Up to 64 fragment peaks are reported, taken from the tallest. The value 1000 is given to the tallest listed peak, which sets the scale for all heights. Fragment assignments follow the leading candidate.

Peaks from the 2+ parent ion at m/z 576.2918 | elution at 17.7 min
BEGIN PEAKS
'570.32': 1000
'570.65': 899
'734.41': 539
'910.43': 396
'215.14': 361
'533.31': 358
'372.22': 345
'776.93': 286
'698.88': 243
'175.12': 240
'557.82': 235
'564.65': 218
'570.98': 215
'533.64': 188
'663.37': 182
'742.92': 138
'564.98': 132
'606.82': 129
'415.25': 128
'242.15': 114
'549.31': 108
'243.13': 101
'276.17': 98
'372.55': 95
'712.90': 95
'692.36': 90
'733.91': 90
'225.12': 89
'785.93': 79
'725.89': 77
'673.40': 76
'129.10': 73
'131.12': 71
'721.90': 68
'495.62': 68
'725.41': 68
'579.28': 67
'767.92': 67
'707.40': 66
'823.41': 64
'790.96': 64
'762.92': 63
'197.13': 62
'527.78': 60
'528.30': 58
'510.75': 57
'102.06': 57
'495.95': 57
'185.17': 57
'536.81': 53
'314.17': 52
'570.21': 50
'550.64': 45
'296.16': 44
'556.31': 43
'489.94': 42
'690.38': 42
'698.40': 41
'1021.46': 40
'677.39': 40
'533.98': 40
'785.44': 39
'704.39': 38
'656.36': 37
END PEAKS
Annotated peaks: 175.12 (y1 +R), 276.17 (y2 +T), 579.28 (y5 +TSD), 692.36 (y6 +L), 910.43 (y8 +SM), 242.15 (b2 +IQ), 1021.46 (y9-NH3), 510.75 (y9-H2O²⁺), 225.12 (b2-NH3)
Possible peptides: {"IQSMLTSDTR": "high"}
Mods: none; Elemental formula: C46H82N14O18S; Share of listed intensity explained: 13%; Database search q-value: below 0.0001; Protein: 4-hydroxy-3-methylbut-2-en-1-yl diphosphate synthase (flavodoxin) (ispG, B2UKT9); Location: 35-44; Organism: Akkermansia muciniphila; Residues whose order the peaks leave open: I1-Q2, S3-M4, T6-D8

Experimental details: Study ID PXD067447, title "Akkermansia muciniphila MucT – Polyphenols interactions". Taxonomy: Akkermansia muciniphila ATCC BAA-835. Recorded for this sample: strain: MucT (ATCC BAA-835); material: cells; medium: basal medium; treatment: vehicle control; time: 12 h. The peptides result from digestion with trypsin. The peptide ions were fragmented by HCD; the mass spectrometer was Orbitrap Exploris 480.